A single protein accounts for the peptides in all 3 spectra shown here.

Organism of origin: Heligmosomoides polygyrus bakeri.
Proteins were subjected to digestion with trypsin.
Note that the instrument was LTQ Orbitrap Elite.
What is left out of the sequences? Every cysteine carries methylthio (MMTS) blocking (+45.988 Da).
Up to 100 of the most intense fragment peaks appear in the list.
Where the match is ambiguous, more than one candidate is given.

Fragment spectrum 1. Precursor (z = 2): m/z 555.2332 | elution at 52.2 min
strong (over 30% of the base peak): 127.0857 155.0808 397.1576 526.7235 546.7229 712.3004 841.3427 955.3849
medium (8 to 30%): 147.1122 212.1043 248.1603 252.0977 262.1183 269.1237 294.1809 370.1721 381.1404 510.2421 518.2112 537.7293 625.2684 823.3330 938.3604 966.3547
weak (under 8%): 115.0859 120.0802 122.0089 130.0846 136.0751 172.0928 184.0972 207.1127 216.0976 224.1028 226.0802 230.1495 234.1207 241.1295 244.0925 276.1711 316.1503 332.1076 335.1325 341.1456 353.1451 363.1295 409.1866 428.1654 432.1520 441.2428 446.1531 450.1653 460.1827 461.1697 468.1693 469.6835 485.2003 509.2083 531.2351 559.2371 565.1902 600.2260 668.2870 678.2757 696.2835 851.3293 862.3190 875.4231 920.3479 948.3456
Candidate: GPNESDICTK
Conf.: very high, 99%
Next best: none close
Assignments: 955.3849 = y8; 127.0857 = a2; 712.3004 = y6; 526.7235 = y9²⁺; 841.3427 = y7; 397.1576 = y3; 155.0808 = b2; 546.7229 = parent-NH3²⁺; 248.1603 = y2; 518.2112 = y9-NH3²⁺; 510.2421 = y4; 938.3604 = y8-NH3; 625.2684 = y5; 147.1122 = y1; 269.1237 = b3; 381.1404 = b4-NH3; 823.3330 = y7-H2O; 252.0977 = b3-NH3; 212.1043 = internal PN; 341.1456 = internal PNE; 130.0846 = y1-NH3; 244.0925 = internal NE; 446.1531 = internal NESD; 241.1295 = a3; 230.1495 = y2-H2O; 600.2260 = b6; 316.1503 = internal SDI; 216.0976 = internal NE-CO; 696.2835 = b7-NH3; 332.1076 = internal ESD; 468.1693 = b5-NH3; 485.2003 = b5; 226.0802 = internal NE-H2O; 469.6835 = y8-NH3²⁺

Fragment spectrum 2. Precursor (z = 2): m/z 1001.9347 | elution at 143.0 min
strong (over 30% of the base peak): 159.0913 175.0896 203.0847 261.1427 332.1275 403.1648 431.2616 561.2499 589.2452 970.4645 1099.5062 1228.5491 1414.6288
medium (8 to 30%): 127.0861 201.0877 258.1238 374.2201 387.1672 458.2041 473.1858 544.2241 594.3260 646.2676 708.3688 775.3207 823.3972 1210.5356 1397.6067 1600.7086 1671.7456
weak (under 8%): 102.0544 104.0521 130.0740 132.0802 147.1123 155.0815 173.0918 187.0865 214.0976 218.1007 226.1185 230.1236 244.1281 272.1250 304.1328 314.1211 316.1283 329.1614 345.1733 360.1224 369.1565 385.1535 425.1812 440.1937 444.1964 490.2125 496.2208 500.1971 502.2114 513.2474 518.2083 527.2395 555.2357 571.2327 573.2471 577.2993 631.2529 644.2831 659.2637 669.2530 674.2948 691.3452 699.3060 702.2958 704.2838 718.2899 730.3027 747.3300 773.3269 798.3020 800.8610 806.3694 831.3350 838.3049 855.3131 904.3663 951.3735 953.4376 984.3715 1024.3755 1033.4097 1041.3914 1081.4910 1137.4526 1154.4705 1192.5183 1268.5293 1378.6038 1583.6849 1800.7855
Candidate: AMEAWWEEFDNYGLNK
Conf.: very high, 99%
Next best: none close
Assignments: 1414.6288 = y11; 332.1275 = b3; 1228.5491 = y10; 403.1648 = b4; 203.0847 = b2; 175.0896 = a2; 1099.5062 = y9; 431.2616 = y4; 589.2452 = b5; 159.0913 = imm W; 970.4645 = y8; 561.2499 = a5; 1600.7086 = y12; 823.3972 = y7; 708.3688 = y6; 594.3260 = y5; 258.1238 = internal AW; 387.1672 = internal EAW; 775.3207 = b6; 1210.5356 = y10-H2O; 201.0877 = internal EA; 1671.7456 = y13; 1397.6067 = y11-NH3; 518.2083 = internal MEAW; 1081.4910 = y9-H2O; 147.1123 = y1; 904.3663 = b7; 573.2471 = internal EAWW; 316.1283 = internal WE; 369.1565 = internal EAW-H2O; 747.3300 = a6; 244.1281 = y2-NH3; 800.8610 = y12²⁺; 502.2114 = internal WWE; 699.3060 = y11-NH3²⁺; 1583.6849 = y12-NH3; 571.2327 = b5-H2O; 1033.4097 = b8; 304.1328 = a3; 631.2529 = internal WWEE; 691.3452 = y6-NH3; 1800.7855 = y14; 314.1211 = b3-H2O; 385.1535 = b4-H2O; 806.3694 = y7-NH3; 102.0544 = imm E; 953.4376 = y8-NH3; 173.0918 = internal EA-CO; 104.0521 = imm M; 577.2993 = y5-NH3

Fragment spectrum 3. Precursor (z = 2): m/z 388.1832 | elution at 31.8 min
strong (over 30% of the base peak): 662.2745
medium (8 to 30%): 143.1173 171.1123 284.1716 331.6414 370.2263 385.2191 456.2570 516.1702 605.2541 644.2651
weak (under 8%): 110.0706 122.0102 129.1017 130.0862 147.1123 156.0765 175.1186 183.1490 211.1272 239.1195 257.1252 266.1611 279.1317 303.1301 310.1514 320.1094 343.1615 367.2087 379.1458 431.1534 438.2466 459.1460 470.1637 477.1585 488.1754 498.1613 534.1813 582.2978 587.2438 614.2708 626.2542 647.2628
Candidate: LGCATHK
Conf.: very high, 99%
Next best: none close
Assignments: 662.2745 = y6; 605.2541 = y5; 171.1123 = b2; 284.1716 = y2; 456.2570 = y4; 385.2191 = y3; 644.2651 = y6-H2O; 143.1173 = a2; 331.6414 = y6²⁺; 266.1611 = y2-H2O; 110.0706 = imm H; 303.1301 = y5²⁺; 147.1123 = y1; 587.2438 = y5-H2O; 459.1460 = internal CATH; 130.0862 = y1-NH3; 129.1017 = y1-H2O; 438.2466 = y4-H2O; 320.1094 = b3; 367.2087 = y3-H2O; 310.1514 = internal ATH

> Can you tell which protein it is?
Venom allergen/ancylostoma secreted protein-like 7 isoform 3 (G4XWX6).

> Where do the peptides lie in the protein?
AMEAWWEEFDNYGLNK (128-143), LGCATHK (170-176), GPNESDICTK (202-211).

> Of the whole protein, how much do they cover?
Residues covered: 33; residues in the protein: 235; coverage: 14%.